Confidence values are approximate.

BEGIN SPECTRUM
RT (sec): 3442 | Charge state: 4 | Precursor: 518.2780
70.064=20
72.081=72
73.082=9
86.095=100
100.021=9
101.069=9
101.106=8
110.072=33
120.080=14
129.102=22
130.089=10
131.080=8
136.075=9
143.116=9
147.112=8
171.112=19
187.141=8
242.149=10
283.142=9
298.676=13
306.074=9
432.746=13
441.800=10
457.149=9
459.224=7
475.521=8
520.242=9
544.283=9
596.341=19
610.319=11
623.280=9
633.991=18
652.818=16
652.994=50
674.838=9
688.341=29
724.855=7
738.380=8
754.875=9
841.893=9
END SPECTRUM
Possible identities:
1. LGAAHLGLGHFDDAVSAYKK (confidence 0.90)
Modifications: none
Chemical formula: C94H144N26O27
Monoisotopic mass: 2069.0694 Da
Precursor mass error: +6.5 ppm
Share of listed intensity explained: 70%
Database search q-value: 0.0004
Order taken from the database: A4-D13, S16-K19
What each peak is: 72.081 V immonium, 86.095 L/I immonium, 101.106 K immonium, 110.072 H immonium, 120.080 F immonium, 129.102 y1-H2O, 136.075 Y immonium, 143.116 a2, 147.112 y1, 171.112 b2, 242.149 b3, 298.676 y5^2, 459.224 b14^3, 596.341 y5, 610.319 y17^3, 633.991 y18^3, 652.818 b13^2, 652.994 y19^3, 688.341 b14^2

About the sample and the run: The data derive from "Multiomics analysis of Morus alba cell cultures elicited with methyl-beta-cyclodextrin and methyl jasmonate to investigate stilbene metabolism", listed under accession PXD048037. Source organism: Morus alba. The sample: material: suspension culture cells; extract: total protein, phenol extraction, tryptic digest. Protease used: trypsin. MS/MS on 6550 iFunnel Q-TOF LC/MS, fragmentation by CID.